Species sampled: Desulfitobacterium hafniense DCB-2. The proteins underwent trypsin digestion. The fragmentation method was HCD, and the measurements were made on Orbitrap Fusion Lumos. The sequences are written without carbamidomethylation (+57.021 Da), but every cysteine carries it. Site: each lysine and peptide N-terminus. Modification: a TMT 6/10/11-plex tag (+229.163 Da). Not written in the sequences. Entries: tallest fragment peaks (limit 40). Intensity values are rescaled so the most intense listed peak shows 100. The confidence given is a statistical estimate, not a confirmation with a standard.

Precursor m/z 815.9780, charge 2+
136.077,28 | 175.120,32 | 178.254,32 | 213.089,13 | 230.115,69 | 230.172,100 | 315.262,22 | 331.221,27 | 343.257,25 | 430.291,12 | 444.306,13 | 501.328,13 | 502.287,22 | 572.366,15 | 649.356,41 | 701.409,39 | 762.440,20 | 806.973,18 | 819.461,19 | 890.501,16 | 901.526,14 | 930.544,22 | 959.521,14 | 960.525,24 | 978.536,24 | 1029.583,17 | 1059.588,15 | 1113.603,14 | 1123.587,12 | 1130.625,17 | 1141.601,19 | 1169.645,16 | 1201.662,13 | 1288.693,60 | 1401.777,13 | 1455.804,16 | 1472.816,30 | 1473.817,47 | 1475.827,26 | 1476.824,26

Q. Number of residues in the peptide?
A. Its length is 14 residues.

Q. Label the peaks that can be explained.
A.
175.120  y1
230.115  SAA internal
230.172  tag ion
315.262  a1
343.257  b1
430.291  b2
501.328  b3
572.366  b4
701.409  b5
806.973  p-H2O²⁺
901.526  b7
930.544  y9
1029.583  b8
1059.588  y10
1113.603  y11-NH3
1130.625  y11
1201.662  y12
1288.693  y13

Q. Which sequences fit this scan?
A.
1. LSAAELSQISGVAR - firm, 99%

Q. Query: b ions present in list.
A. b1, b2, b3, b4, b5, b7 and b8.